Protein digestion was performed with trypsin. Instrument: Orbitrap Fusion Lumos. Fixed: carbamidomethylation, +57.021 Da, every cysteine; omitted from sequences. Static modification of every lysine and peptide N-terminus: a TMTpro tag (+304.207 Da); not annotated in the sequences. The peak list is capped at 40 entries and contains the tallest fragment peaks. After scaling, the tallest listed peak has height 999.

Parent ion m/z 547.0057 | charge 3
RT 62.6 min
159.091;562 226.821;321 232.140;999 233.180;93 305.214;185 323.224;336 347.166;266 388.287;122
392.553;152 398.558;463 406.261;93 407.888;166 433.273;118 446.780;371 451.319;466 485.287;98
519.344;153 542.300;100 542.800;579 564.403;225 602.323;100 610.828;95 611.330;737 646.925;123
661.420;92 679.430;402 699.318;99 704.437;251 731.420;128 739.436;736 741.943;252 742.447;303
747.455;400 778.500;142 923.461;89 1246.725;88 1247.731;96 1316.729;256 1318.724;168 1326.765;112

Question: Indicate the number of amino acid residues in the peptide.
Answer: It has 9 residues.

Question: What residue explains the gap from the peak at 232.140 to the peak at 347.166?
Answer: Here the gap is 115.026, a match for asparagine (N) with deamidation with its residue mass of 115.027.

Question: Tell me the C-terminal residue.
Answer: It is arginine (R).

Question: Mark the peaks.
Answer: 232.140 [y2]; 747.455 [b4]; 446.780 [y5 2+]; 347.166 [y3]; 704.437 [b7 2+]; 305.214 [tag ion]; 519.344 [b2]; 646.925 [b6 2+]; 406.261 [b1]; 661.420 [internal DLK]

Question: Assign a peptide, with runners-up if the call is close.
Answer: TLIDLKN[+0.9840]GR (firm)

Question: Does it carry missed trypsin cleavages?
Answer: The peptide has 1, after K6.

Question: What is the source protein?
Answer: DNA-directed RNA polymerase subunit beta (rpoB, Q6MJ09), residues 454 to 462.